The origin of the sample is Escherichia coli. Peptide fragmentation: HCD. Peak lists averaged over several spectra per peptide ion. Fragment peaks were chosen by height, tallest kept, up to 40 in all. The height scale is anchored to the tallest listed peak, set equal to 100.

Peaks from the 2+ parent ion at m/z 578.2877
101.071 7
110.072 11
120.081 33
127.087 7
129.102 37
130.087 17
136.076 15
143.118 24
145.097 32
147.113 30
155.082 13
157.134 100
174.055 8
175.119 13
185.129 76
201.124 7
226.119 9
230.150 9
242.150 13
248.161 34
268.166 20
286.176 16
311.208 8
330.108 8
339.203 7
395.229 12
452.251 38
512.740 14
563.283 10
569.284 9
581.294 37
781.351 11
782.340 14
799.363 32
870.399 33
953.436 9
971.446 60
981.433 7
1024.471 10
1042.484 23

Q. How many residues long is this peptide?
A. 10 amino acid residues.

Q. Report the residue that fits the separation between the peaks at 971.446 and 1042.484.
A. Spacing 71.038 -> alanine (A), residue mass 71.037.

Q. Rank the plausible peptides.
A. LATAW(diox)EGFTK 0.99

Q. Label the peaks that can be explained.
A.
120.08  F immonium
129.10  y1-H2O
130.09  y1-NH3
147.11  y1
157.13  a2
185.13  b2
230.15  y2-H2O
248.16  y2
268.17  b3-H2O
286.18  b3
339.20  b4-H2O
395.23  y3
452.25  y4
512.74  y9-H2O²⁺
563.28  y5-H2O
569.28  prec-H2O²⁺
581.29  y5
781.35  y6-H2O
782.34  y6-NH3
799.36  y6
870.40  y7
953.44  y8-H2O
971.45  y8
1024.47  y9-H2O
1042.48  y9

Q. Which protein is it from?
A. Formate acetyltransferase 1 (pflB, P09373), residues 8 to 17.

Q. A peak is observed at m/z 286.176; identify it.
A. Peak at m/z 286.176, assigned b3: the first 3 residues (LAT), charge 1+.

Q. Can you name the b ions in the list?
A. b2 and b3.

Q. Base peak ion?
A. At m/z 157.134: a2, corresponding to the first 2 residues (LA), charge 1+, minus CO.